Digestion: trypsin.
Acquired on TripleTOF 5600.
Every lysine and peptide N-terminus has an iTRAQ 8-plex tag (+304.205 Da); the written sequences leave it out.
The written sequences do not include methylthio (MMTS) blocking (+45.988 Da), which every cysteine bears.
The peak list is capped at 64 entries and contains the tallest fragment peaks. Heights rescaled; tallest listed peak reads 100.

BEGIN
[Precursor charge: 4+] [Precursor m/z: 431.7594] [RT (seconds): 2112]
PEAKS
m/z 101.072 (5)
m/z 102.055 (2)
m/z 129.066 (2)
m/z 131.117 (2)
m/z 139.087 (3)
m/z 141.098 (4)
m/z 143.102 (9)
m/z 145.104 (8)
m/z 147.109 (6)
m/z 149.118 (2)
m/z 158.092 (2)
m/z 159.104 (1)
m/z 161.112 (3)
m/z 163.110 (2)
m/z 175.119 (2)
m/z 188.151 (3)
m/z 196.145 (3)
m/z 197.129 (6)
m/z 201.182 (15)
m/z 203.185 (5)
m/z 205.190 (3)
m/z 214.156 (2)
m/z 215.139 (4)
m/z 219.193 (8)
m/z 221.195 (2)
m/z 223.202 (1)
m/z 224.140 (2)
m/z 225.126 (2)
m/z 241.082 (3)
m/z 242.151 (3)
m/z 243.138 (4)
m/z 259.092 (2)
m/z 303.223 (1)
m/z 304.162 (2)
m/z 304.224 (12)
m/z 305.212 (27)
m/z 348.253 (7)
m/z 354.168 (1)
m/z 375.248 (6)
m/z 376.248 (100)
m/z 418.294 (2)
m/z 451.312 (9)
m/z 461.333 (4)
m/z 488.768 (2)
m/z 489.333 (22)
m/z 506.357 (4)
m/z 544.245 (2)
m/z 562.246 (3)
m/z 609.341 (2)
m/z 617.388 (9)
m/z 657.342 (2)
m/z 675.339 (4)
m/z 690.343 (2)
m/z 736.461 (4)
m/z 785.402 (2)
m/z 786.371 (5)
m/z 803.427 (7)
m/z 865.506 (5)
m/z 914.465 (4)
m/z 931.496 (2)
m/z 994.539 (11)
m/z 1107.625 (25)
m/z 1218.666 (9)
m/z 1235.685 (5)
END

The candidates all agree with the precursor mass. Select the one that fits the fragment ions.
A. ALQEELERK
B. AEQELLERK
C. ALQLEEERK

Best fit: C
Matched b and y ions stand at 7 for A, 3 for B and 9 for C.

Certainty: near certain
Assigned peaks:
102.055 → Imm-E
214.156 → LQ-CO internal
241.082 → EE-H2O internal
242.151 → LQ internal
259.092 → EE internal
305.212 → whole tag
348.253 → a1
376.248 → b1
451.312 → y1
461.333 → a2
488.768 → y5-H2O 2+
489.333 → b2
609.341 → y7-H2O 2+
617.388 → b3
736.461 → y3
865.506 → y4
994.539 → y5
1107.625 → y6
1218.666 → y7-NH3
1235.685 → y7